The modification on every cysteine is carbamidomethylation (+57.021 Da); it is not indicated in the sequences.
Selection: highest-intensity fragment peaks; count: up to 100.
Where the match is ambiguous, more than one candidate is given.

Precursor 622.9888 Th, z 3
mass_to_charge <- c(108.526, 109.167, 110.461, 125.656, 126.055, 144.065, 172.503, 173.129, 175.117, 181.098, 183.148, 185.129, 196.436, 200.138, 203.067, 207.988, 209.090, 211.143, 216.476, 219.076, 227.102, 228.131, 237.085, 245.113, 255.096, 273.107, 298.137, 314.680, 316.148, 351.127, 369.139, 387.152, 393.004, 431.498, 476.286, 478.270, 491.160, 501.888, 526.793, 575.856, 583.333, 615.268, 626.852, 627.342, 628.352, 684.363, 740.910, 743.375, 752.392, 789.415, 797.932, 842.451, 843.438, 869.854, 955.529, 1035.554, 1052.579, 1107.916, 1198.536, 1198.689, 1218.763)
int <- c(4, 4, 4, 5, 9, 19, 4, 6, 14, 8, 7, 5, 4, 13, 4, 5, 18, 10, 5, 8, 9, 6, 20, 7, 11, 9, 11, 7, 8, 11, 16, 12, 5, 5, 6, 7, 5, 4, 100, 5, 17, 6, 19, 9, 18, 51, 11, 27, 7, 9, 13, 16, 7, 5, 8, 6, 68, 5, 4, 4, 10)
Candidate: (ac)-ETNLDSLPLVDTHSKR
Conf.: near certain, 99%
PTMs: acetylation on the N-terminus | Chemical formula: C79H131N23O29 | Monoisotopic mass: 1865.9483 Da | Precursor mass error: -2.0 ppm | Backbone bonds with an ion: 11 of 15 | Source protein: Vimentin (VIM, P08670) | Species: Homo sapiens | Measured neutral mass: 1865.945 Da
Peak annotations:
526.79	y9++
1052.58	y9
684.36	y12++
743.38	y6
144.07	a1
626.85	y11++
628.35	y5
583.33	y10++
369.14	b3-H2O
842.45	y7
175.12	y1
200.14	internal NL-CO
797.93	y14++
387.15	b3
740.91	y13++
255.10	b2-H2O
298.14	internal LDS-H2O
211.14	internal LP
273.11	b2
789.42	y14-NH3++
316.15	internal LDS
955.53	y8
245.11	a2
314.68	y5++
183.15	internal LP-CO
478.27	y8++
1035.55	y9-NH3
228.13	internal NL
615.27	b5
203.07	internal DS

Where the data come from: This sample is of Homo sapiens origin. Proteolysis was carried out with trypsin. Tandem mass spectra were obtained by HCD.